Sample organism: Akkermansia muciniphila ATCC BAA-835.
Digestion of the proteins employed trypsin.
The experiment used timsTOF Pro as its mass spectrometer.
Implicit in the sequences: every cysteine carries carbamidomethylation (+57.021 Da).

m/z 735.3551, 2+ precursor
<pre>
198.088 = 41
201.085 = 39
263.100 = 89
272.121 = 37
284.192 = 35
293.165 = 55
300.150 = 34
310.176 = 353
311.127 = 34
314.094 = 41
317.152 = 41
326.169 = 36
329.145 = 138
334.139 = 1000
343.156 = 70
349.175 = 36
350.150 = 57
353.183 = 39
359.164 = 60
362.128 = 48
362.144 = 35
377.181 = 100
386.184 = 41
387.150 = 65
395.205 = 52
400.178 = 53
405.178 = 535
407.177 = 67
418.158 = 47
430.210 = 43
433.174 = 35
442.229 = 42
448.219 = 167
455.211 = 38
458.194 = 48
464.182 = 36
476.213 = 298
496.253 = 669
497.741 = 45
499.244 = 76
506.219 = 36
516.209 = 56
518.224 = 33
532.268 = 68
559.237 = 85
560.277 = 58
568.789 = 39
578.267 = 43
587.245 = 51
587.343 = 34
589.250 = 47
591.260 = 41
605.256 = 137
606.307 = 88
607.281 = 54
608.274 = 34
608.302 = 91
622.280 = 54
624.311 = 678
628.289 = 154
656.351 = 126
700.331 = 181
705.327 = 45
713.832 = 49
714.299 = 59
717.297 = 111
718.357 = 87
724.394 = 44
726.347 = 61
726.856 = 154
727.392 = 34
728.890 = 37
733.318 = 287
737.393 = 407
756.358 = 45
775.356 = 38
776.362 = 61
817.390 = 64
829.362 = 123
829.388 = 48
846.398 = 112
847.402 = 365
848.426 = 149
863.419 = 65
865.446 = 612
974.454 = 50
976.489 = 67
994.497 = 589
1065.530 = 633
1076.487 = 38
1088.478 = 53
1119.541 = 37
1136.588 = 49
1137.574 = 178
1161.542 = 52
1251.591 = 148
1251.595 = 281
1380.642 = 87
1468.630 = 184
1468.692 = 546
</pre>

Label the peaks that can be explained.
y2+ 310.176; y3+ 496.253; y4+ 624.311; y5+ 737.393; y6+ 865.446; y7+ 994.497; y8+ 1065.530; y9++ 568.789; y10+ 1251.595; b3+ 334.139; b4+ 405.178; b5+ 476.213; b6+ 605.256; b7+ 733.318; b8+ 846.398; b9+ 974.454; y4-NH3+ 607.281; y6-NH3+ 848.426; y7-H2O+ 976.489; y9-NH3+ 1119.541; y9-NH3++ 560.277; y11-H2O+ 1380.642; b6-H2O+ 587.245; b8-NH3+ 829.362; a4+ 377.181; a5+ 448.219; precursor-H2O++ 726.347; internal AE 201.085; internal FD 263.100; internal AAE 272.121; internal AEQ 329.145; internal WY 350.150; internal DAAE 387.150; internal AEQI 442.229

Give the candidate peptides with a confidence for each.
AFDAAEQIQWYK (0.99)

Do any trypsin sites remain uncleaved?
None present.

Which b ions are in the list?
b3, b4, b5, b6, b7, b8 and b9.

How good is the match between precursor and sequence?
Referenced to the computed m/z of 735.3566, the error is -2.1 ppm.